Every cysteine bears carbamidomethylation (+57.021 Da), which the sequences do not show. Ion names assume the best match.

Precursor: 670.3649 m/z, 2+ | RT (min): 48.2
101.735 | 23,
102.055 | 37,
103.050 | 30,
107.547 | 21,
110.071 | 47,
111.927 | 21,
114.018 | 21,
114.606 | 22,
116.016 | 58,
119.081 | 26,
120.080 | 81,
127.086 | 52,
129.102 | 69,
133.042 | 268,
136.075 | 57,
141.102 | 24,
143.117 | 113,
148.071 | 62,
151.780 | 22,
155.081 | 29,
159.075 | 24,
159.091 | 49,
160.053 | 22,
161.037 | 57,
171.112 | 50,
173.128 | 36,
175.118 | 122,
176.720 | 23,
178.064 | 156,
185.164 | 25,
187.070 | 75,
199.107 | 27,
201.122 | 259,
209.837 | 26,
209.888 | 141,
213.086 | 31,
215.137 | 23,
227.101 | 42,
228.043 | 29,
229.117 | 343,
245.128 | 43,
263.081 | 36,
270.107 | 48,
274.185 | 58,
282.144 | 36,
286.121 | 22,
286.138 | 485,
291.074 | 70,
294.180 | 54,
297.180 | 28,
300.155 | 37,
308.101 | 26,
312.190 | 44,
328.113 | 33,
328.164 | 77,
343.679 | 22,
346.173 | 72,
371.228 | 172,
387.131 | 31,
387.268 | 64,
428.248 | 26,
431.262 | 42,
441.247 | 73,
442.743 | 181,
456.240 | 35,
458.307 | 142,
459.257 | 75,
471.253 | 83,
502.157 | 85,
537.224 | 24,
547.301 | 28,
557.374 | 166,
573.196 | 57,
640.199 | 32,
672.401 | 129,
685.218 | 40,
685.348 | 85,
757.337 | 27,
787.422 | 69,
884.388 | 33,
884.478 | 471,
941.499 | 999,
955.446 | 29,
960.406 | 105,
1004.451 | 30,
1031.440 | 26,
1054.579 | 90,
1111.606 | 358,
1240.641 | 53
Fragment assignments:
| m/z | ion |
|---|---|
| 175.118 | y1 |
| 274.185 | y2 |
| 387.268 | y3 |
| 458.307 | y4 |
| 557.374 | y5 |
| 672.401 | y6 |
| 787.422 | y7 |
| 884.478 | y8 |
| 442.743 | y8++ |
| 941.499 | y9 |
| 471.253 | y9++ |
| 1054.579 | y10 |
| 1111.606 | y11 |
| 1240.641 | y12 |
| 229.117 | b2 |
| 286.138 | b3 |
| 456.240 | b5 |
| 547.301 | y11-H2O++ |
| 201.122 | a2 |
| 428.248 | a5 |
| 127.086 | internal GP-CO |
| 143.117 | internal GL-CO |
| 155.081 | internal GP |
| 159.075 | internal EG-CO |
| 171.112 | internal GL |
| 187.070 | internal EG |
| 213.086 | internal PD |
| 270.107 | internal GPD |
| 282.144 | internal EGL-H2O |
| 300.155 | internal EGL |
| 328.113 | internal PDD |
| 102.055 | E immonium |
Likeliest peptide: VEGLGPDDVAIVR, 0.99
PTMs: none
Calculated monoisotopic mass: 1338.7143 Da
Precursor mass error: +0.7 ppm
Intensity explained: 61%
Bonds covered: 12 of 12
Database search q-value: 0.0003
Precursor neutral mass: 1338.715 Da
Stretches of unproven order: none

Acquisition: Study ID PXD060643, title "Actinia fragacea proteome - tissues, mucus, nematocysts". The biological source of the sample is Actinia fragacea. Recorded for this sample: extract: SDT buffer protein extract, trypsin digest. Proteins were digested with trypsin. Recorded on Q Exactive HF.